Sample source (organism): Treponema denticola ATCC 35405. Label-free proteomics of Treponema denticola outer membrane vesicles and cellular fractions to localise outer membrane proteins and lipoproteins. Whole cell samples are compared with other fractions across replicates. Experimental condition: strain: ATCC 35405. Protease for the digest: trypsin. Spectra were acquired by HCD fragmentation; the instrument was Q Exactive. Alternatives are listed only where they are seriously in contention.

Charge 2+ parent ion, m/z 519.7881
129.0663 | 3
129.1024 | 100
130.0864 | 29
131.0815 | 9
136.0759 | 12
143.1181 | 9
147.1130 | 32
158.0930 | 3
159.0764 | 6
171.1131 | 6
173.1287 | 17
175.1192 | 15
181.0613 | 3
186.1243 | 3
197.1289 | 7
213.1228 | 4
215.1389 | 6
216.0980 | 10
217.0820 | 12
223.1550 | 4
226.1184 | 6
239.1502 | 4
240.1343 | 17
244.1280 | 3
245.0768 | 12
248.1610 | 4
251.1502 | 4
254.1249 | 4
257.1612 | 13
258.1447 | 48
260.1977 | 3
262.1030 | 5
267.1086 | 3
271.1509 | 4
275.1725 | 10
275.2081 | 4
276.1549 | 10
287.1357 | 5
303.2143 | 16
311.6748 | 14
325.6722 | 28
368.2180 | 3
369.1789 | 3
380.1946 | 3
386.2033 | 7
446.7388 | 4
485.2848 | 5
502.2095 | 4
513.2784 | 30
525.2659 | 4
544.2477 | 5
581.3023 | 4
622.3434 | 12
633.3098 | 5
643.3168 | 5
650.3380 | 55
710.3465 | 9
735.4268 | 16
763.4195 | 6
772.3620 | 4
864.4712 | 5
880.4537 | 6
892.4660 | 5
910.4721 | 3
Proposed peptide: NRLEHIEK (confidence 99%)
Chemical formula: C44H75N15O14 | Monoisotopic mass: 1037.5618 Da | Precursor mass error: -0.1 ppm | Backbone bonds with an ion: 5 of 7
Interpreted peaks: y1 = 147.1130, y2 = 276.1549, b2 = 271.1509, b4 = 513.2784, b5 = 650.3380, b5^2+ = 325.6722, b6 = 763.4195, b7 = 892.4660, b7^2+ = 446.7388, y1-H2O = 129.1024, y1-NH3 = 130.0864, y2-H2O = 258.1447, b2-NH3 = 254.1249, b5-NH3 = 633.3098, a4 = 485.2848, a5 = 622.3434, a6 = 735.4268, a7 = 864.4712, internal LEH = 380.1946